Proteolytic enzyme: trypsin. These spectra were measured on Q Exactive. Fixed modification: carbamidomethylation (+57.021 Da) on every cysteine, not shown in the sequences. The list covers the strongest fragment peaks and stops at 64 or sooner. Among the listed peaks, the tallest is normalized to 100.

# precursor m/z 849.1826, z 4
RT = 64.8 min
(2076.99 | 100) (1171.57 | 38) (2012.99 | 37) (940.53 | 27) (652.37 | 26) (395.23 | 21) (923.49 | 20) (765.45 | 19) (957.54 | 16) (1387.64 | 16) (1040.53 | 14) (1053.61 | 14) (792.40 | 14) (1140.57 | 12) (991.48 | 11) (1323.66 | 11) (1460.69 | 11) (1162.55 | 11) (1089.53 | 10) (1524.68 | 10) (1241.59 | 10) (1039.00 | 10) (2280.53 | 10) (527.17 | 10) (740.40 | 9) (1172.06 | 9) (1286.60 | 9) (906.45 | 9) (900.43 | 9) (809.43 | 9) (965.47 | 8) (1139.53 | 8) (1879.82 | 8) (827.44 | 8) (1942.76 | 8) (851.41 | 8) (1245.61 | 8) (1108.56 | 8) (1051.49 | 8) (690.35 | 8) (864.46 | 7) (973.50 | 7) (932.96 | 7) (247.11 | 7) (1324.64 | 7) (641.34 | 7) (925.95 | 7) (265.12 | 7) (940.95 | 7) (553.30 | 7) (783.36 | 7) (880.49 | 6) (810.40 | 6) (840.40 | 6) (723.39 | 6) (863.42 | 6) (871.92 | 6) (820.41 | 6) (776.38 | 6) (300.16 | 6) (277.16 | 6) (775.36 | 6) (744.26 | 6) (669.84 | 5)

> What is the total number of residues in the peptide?
31 residues.

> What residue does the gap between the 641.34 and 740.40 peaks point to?
Peak-to-peak difference 99.06; matches valine (V), residue mass 99.07.

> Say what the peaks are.
395.23 y3 | 652.37 y6 | 765.45 y7 | 880.49 y8 | 1171.57 y11 | 1286.60 y12 | 1387.64 y13 | 940.95 y17^2+ | 2076.99 y19 | 1039.00 y19^2+ | 1089.53 y20^2+ | 641.34 b6 | 740.40 b7 | 827.44 b8 | 940.53 b9 | 1053.61 b10 | 277.16 y2-NH3 | 2012.99 y19-CH4SO | 1162.55 y21-NH3^2+ | 723.39 b7-NH3 | 809.43 b8-H2O | 810.40 b8-NH3 | 923.49 b9-NH3 | 247.11 internal YT-H2O | 265.12 internal YT | 553.30 internal PVENL

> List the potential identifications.
GNKLNNVSIIYTPVENLHTDGSM[Oxidation]DIGTVTFK
Reliability: secure, 99%
Could also be: none close

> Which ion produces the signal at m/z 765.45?
The peak at m/z 765.45 belongs to y7, i.e. the last 7 residues (IGTVTFK), charge 1+.

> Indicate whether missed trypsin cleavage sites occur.
1; cleavage was missed after K3.

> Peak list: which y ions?
y3, y6, y7, y8, y11, y12, y13, y17, y19 and y20.

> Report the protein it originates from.
NFACT RNA-binding domain-containing protein (CAALFM_C604260CA, A0A1D8PQD9), residues 103 to 133.